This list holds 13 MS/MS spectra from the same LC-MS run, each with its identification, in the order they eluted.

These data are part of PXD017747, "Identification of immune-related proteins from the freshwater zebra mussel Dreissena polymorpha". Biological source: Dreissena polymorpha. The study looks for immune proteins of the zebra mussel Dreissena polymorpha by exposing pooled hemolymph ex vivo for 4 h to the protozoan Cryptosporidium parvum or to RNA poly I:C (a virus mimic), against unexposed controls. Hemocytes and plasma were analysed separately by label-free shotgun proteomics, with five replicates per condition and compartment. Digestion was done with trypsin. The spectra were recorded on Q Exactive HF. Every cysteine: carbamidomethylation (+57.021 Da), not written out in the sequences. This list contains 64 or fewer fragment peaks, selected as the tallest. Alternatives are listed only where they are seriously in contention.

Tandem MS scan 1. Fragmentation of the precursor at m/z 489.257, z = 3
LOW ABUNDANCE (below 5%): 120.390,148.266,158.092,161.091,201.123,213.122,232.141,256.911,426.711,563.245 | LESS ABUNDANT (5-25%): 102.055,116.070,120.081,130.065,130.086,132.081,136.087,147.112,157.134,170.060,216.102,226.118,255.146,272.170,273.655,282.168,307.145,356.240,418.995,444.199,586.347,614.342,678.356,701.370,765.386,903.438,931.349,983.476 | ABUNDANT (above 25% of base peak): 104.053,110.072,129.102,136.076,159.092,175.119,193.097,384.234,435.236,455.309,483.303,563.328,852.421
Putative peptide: RGGLVMSSDKYPR (confidence 99%)
Labelled peaks: 136.076 Y immonium | 483.303 b5 | 384.234 b4 | 455.309 a5 | 175.119 y1 | 852.421 y7 | 435.236 y3 | 104.053 M immonium | 563.328 y4 | 272.170 y2 | 765.386 y6 | 586.347 a6 | 614.342 b6 | 356.240 a4 | 678.356 y5 | 903.438 b9 | 255.146 y2-17 | 282.168 y4^2 | 983.476 y8 | 273.655 y4-17^2 | 701.370 b7 | 426.711 y7^2 | 158.092 y1-17

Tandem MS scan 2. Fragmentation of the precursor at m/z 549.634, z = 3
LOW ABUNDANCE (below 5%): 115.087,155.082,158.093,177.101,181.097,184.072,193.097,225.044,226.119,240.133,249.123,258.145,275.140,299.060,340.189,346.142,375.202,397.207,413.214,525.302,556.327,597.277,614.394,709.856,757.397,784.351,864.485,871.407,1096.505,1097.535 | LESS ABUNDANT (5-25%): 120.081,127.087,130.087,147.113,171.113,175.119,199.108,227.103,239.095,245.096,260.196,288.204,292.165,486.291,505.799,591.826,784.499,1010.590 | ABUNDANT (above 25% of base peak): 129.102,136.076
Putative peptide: YKM(+15.99)PTPEGLKPEIK (confidence 99%)
Labelled peaks: 129.102 y1-18 | 136.076 Y immonium | 147.113 y1 | 292.165 b2 | 486.291 y4 | 260.196 y2 | 505.799 y9^2 | 130.087 y1-17 | 1010.590 y9 | 784.499 y7 | 397.207 PEGL internal | 525.302 PEGLK internal | 375.202 b3-64 | 340.189 PEI internal | 275.140 b2-17 | 556.327 y10^2 | 614.394 y5 | 346.142 M(+15.99)PT internal

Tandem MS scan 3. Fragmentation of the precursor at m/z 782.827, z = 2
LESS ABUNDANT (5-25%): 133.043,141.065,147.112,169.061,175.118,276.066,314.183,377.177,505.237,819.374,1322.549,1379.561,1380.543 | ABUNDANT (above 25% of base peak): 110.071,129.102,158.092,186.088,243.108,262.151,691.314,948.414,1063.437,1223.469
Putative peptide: NAGVCDEQWQDSR (confidence 99%)
Labelled peaks: 186.088 b2 | 262.151 y2 | 1223.469 y9 | 243.108 b3 | 691.314 y5 | 948.414 y7 | 158.092 a2 | 1063.437 y8 | 1379.561 y11 | 505.237 y4 | 133.043 C(cam) immonium | 377.177 y3 | 175.118 y1 | 819.374 y6 | 276.066 CD internal | 169.061 b2-17 | 1322.549 y10

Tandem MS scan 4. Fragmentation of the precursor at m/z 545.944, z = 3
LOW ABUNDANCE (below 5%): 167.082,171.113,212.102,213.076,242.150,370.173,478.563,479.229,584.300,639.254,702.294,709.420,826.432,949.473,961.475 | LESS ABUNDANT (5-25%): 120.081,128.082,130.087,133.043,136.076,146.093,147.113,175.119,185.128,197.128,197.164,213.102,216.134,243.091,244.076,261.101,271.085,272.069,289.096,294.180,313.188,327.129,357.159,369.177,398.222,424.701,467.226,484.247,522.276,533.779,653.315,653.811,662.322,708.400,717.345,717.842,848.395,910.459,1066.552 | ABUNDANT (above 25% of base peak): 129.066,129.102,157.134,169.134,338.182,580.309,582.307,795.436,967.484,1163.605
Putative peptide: AIQCPVGDSKIEYR (confidence 99%)
Labelled peaks: 157.134 a2 | 967.484 y8 | 582.307 y10^2 | 1163.605 y10 | 169.134 PV-28 internal | 338.182 y2 | 795.436 y6 | 580.309 y4 | 185.128 b2 | 175.119 y1 | 1066.552 y9 | 484.247 y8^2 | 717.842 y12-17^2 | 467.226 y3 | 289.096 QC internal | 398.222 y6^2 | 357.159 CPV internal | 533.779 y9^2 | 662.322 y11^2 | 197.128 PV internal | 369.177 PVGD internal | 313.188 b3 | 910.459 y7 | 136.076 Y immonium | 717.345 y12-18^2 | 133.043 C(cam) immonium | 653.811 y11-17^2 | 708.400 y5 | 261.101 QC-28 internal | 216.134 SK internal | 653.315 y11-18^2 | 949.473 y8-18 | 242.150 IQ internal | 584.300 PVGDSK internal

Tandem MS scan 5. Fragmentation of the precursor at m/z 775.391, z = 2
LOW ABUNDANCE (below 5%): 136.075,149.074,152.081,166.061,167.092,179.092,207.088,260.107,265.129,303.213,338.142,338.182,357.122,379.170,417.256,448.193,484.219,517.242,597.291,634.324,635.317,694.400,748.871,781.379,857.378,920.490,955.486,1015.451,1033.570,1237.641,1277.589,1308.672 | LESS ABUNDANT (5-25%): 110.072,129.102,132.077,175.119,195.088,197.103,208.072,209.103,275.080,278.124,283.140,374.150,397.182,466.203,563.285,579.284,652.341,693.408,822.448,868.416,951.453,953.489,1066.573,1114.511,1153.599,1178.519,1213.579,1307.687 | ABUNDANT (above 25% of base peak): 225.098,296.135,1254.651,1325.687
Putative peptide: SHATSLMEYINKR (confidence 99%)
Labelled peaks: 225.098 b2 | 1325.687 y11 | 1254.651 y10 | 296.135 b3 | 1153.599 y9 | 953.489 y7 | 175.119 y1 | 1066.573 y8 | 197.103 a2 | 693.408 y5 | 822.448 y6 | 278.124 b3-18 | 110.072 H immonium | 209.103 HA internal | 397.182 b4 | 466.203 b5-18 | 579.284 b6-18 | 1307.687 y11-18 | 597.291 b6 | 417.256 y3 | 1308.672 y11-17 | 484.219 b5 | 136.075 Y immonium | 379.170 b4-18 | 207.088 b2-18 | 1237.641 y10-17 | 303.213 y2 | 857.378 b8
Apparently also in the isolation window: NCVYM(+15.99)SESLNYR, 2+, precursor 776.33. Ions: 275.080 b2 | 338.182 y2 | 374.150 b3 | 652.341 y5 | 781.379 y6 | 868.416 y7 | 1015.451 y8 | 1178.519 y9 | 1277.589 y10

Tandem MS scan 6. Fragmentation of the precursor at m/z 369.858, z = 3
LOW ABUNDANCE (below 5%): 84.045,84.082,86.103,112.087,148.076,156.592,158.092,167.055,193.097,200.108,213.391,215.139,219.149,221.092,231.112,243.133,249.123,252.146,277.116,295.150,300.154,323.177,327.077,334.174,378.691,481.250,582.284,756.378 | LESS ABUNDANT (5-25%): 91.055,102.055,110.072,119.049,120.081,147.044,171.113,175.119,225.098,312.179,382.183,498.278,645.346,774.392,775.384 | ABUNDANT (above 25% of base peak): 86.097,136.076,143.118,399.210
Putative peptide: YGLEFVSHR (confidence 99%)
Labelled peaks: 136.076 Y immonium | 143.118 GL-28 internal | 399.210 y3 | 86.097 L/I immonium | 175.119 y1 | 120.081 F immonium | 171.113 GL internal | 645.346 y5 | 498.278 y4 | 774.392 y6 | 102.055 E immonium | 225.098 SH internal | 110.072 H immonium | 312.179 y2 | 382.183 y3-17 | 221.092 b2 | 249.123 EF-28 internal | 215.139 LE-28 internal | 300.154 GLE internal | 378.691 y6-18^2 | 243.133 LE internal | 200.108 y3^2 | 334.174 b3 | 756.378 y6-18 | 193.097 a2 | 158.092 y1-17 | 156.592 y2^2 | 84.045 E-18 immonium | 295.150 y2-17 | 112.087 R-17 immonium | 277.116 EF internal | 323.177 y5^2 | 481.250 y4-17

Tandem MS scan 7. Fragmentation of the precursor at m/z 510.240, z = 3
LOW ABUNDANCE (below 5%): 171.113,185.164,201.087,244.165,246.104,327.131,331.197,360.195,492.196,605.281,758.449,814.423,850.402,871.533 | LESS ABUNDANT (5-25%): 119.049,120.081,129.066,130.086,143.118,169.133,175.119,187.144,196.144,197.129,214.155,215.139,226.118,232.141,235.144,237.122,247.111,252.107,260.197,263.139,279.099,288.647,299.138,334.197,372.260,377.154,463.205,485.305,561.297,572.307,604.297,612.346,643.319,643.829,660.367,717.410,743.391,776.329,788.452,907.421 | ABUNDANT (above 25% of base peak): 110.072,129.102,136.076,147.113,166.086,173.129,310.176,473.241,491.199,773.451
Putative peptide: EQHNIGDYVYYK (confidence 99%)
Labelled peaks: 136.076 Y immonium | 129.102 y1-18 | 147.113 y1 | 491.199 b4-18 | 310.176 y2 | 473.241 y3 | 110.072 H immonium | 130.086 y1-17 | 572.307 y4 | 377.154 b3-18 | 776.329 b7-18 | 237.122 y3^2 | 907.421 y7 | 850.402 y6 | 246.104 b4-18^2

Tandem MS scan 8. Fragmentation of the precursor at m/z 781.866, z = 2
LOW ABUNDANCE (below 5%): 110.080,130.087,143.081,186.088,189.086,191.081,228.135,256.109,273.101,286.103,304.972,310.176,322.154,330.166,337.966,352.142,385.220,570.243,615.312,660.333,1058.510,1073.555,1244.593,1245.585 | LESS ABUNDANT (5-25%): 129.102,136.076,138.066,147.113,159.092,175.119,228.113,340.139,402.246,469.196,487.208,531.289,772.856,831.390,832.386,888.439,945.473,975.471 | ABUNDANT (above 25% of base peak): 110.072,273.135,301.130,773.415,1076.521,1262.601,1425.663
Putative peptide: HYWTSDIEENIR (confidence 99%)
Labelled peaks: 273.135 a2 | 1262.601 y10 | 301.130 b2 | 110.072 H immonium | 1076.521 y9 | 773.415 y6 | 1425.663 y11 | 975.471 y8 | 469.196 b3-18 | 136.076 Y immonium | 531.289 y4 | 175.119 y1 | 402.246 y3 | 487.208 b3 | 888.439 y7 | 159.092 W immonium | 772.856 parent-18^2 | 660.333 y5 | 1245.585 y10-17 | 385.220 y3-17 | 570.243 b4-18 | 1244.593 y10-18 | 1058.510 y9-18 | 189.086 TS internal | 228.135 NI internal

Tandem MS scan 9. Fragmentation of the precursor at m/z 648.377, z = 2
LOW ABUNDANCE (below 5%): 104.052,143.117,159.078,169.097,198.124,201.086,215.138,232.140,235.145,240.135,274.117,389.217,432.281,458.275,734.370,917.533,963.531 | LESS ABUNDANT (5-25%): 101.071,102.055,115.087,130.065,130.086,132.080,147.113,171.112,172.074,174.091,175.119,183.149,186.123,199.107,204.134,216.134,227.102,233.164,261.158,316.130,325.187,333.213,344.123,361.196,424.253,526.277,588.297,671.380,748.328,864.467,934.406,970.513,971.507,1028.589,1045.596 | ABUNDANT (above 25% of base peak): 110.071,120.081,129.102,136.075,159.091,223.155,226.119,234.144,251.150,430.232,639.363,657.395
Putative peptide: HLQFIPQVVSK (confidence 99%)
Labelled peaks: 129.102 y1-18 | 110.071 H immonium | 251.150 b2 | 223.155 a2 | 120.081 F immonium | 639.363 b5 | 657.395 y6 | 234.144 y2 | 226.119 PQ internal | 147.113 y1 | 325.187 PQV internal | 361.196 b3-18 | 233.164 FI-28 internal | 130.086 y1-17 | 101.071 Q immonium | 864.467 b7 | 424.253 PQVV internal | 1028.589 y9-17 | 526.277 b4 | 216.134 y2-18 | 333.213 y3 | 261.158 FI internal | 1045.596 y9 | 389.217 LQF internal | 917.533 y8 | 963.531 b8 | 198.124 PQ-28 internal | 432.281 y4

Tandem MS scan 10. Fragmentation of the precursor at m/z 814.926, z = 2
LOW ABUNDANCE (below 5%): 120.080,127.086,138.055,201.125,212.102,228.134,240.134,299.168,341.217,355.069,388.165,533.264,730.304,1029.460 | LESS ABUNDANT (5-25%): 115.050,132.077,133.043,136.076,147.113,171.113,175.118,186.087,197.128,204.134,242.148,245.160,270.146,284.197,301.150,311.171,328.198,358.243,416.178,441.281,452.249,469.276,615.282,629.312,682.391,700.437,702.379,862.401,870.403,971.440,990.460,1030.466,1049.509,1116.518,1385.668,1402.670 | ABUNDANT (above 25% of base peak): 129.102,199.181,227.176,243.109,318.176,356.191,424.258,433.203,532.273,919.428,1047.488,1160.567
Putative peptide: ILGGQLGAGCGLVDNGK (confidence 99%)
Labelled peaks: 1047.488 y11 | 199.181 a2 | 243.109 GGQ internal | 433.203 y4 | 919.428 y9 | 532.273 y5 | 1160.567 y12 | 227.176 b2 | 356.191 LGGQ internal | 318.176 y3 | 129.102 y1-18 | 990.460 y10 | 702.379 y7 | 1402.670 y15 | 469.276 b5 | 186.087 GQ internal | 204.134 y2 | 441.281 a5 | 452.249 b5-17 | 862.401 y8 | 1030.466 y11-17 | 416.178 y4-17 | 171.113 LG internal | 147.113 y1 | 133.043 C(cam) immonium | 242.148 QL internal | 301.150 y3-17 | 115.050 GG internal | 284.197 b3 | 299.168 GQL internal | 1029.460 y11-18 | 228.134 LGG internal | 341.217 b4 | 388.165 GCGL internal

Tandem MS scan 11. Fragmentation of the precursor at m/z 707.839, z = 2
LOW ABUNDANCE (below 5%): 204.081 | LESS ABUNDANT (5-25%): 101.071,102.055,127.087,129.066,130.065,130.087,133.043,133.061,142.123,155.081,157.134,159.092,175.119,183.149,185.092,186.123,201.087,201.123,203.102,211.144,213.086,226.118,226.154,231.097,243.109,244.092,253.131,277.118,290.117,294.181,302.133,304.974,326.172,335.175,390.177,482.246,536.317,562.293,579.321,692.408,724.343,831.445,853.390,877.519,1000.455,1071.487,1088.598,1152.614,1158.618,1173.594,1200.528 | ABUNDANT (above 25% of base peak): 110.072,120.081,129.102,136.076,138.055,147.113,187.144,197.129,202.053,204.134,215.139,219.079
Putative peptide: ITEAFENQFMGK (confidence 99%)
Labelled peaks: 129.102 y1-18 | 120.081 F immonium | 197.129 b2-18 | 187.144 a2 | 204.134 y2 | 147.113 y1 | 215.139 b2 | 724.343 y6 | 302.133 TEA internal | 1000.455 y8 | 482.246 y4 | 1071.487 y9 | 130.087 y1-17 | 853.390 y7 | 335.175 y3 | 102.055 E immonium | 326.172 b3-18 | 101.071 Q immonium | 1200.528 y10 | 390.177 NQF internal | 562.293 b5 | 186.123 y2-18

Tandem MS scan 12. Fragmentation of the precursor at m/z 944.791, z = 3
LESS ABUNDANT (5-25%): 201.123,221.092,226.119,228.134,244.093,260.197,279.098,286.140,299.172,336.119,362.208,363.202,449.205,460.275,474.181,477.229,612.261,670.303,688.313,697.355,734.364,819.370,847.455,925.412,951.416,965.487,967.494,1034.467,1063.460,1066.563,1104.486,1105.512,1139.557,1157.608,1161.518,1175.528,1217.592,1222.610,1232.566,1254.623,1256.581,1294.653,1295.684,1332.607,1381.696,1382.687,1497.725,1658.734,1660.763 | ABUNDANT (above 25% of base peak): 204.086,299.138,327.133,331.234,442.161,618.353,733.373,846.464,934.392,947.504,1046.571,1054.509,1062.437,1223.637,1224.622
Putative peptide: YYDLGLPYRDATDDQVTIDSAEAIK (confidence 99%)
Labelled peaks: 299.138 a2 | 947.504 y9 | 442.161 b3 | 733.373 y7 | 1054.509 y19^2 | 846.464 y8 | 327.133 b2 | 331.234 y3 | 1046.571 y10 | 228.134 QV internal | 260.197 y2 | 286.140 DLG internal | 201.123 VT internal | 460.275 y4 | 1658.734 b14 | 1139.557 y21^2 | 449.205 YDLG internal | 279.098 YD internal | 1157.608 y11-17 | 612.261 b5 | 244.093 DQ internal

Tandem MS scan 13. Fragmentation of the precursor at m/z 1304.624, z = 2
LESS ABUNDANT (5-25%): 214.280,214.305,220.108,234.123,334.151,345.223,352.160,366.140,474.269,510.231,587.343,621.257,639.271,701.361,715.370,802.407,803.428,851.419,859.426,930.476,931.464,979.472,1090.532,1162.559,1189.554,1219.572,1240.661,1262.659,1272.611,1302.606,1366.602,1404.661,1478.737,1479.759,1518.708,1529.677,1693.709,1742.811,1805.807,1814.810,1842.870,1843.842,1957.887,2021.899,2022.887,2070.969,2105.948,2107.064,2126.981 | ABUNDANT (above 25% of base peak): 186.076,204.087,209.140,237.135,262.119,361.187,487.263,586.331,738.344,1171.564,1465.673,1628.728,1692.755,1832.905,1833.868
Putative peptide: NFVLLDTLYYM(+15.99)ECKTDVPNTR (confidence 99%)
Labelled peaks: 586.331 y5 | 487.263 y4 | 361.187 b3 | 262.119 b2 | 1628.728 y13-64 | 1692.755 y13 | 1465.673 y12-64 | 474.269 b4 | 234.123 a2 | 1529.677 y12 | 1302.606 y11-64 | 802.407 y7 | 2070.969 y17-64 | 2022.887 y16 isotope | 1957.887 y16-64 | 701.361 y6 | 1805.807 y14 | 1842.870 y15-64 | 1090.532 y9 | 1518.708 b12 | 803.428 b7 | 1219.572 y10 | 2021.899 y16 | 1366.602 y11